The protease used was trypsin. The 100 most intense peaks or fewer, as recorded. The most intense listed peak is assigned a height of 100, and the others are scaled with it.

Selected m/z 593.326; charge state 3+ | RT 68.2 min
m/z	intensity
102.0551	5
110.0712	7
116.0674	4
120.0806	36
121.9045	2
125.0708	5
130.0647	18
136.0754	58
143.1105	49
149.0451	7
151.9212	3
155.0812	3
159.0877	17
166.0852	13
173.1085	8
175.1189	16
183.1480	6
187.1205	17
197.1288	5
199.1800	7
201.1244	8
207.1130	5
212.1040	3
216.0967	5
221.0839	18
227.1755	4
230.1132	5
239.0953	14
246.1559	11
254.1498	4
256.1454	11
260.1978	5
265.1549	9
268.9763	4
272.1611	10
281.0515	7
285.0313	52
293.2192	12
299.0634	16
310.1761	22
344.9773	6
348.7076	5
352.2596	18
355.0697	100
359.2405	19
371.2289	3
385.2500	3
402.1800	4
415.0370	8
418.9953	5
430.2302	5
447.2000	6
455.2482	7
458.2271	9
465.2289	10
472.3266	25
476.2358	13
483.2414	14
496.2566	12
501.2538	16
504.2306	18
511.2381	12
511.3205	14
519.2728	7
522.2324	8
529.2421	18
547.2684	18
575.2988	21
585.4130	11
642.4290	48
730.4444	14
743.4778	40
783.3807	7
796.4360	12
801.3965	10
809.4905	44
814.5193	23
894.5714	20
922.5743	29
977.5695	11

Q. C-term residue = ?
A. Arginine, i.e. R.

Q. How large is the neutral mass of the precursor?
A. Computed: 1776.956 Da. Method: (m/z − 1.00728) × 3.

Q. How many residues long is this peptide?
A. 17 residues long.

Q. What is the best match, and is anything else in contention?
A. GLTNWSAAYATGLLLAR
Probability: 85%
Other possibilities: GLTNWSAAYATGLLIAR 15%

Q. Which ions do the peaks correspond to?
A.
ion	m/z
immonium Y	136.0754
y1	175.1189
internal SAA-H2O	212.1040
internal SAA	230.1132
y2	246.1559
b3-H2O	254.1498
b3	272.1611
y3	359.2405
internal TNW	402.1800
y4	472.3266
y5	585.4130
y6	642.4290
y7	743.4778
b8-H2O	783.3807
b8	801.3965
y8	814.5193
y9	977.5695

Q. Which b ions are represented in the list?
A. b3 and b8.

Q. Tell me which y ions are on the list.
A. y1, y2, y3, y4, y5, y6, y7, y8 and y9.